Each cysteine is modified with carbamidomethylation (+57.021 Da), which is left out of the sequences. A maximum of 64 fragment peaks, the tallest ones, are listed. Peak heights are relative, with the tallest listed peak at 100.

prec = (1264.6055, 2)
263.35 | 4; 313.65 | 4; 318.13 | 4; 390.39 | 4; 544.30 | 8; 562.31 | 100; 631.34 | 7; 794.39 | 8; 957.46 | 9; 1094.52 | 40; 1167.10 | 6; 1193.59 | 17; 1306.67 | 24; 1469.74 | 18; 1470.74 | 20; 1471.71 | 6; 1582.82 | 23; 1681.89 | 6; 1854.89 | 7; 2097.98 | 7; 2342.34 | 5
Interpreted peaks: 794.39 = y6, 957.46 = y7 +Y, 1094.52 = y8 +H, 1193.59 = y9 +V, 1306.67 = y10 +L, 1469.74 = y11 +Y, 1582.82 = y12 +L, 1681.89 = y13 +V, 318.13 = b3 +STE, 1470.74 = y11 M+1
Sequence: STEIDDGEVLYLVHYYGWNVR (prob. 0.99)
Elemental formula: C116H166N28O36 | Share of listed intensity explained: 52% | Bonds covered: 9 of 20 | Protein: AT-rich interactive domain-containing protein 4A (ARID4A, P29374) | Position in protein: 598-618 | Taxon: Homo sapiens | Observed mass: 2527.196 Da | Order taken from the database: S1-E3, I4-E8, Y16-R21

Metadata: The material is from Homo sapiens. The protease used was trypsin. Note that fragmentation was by HCD.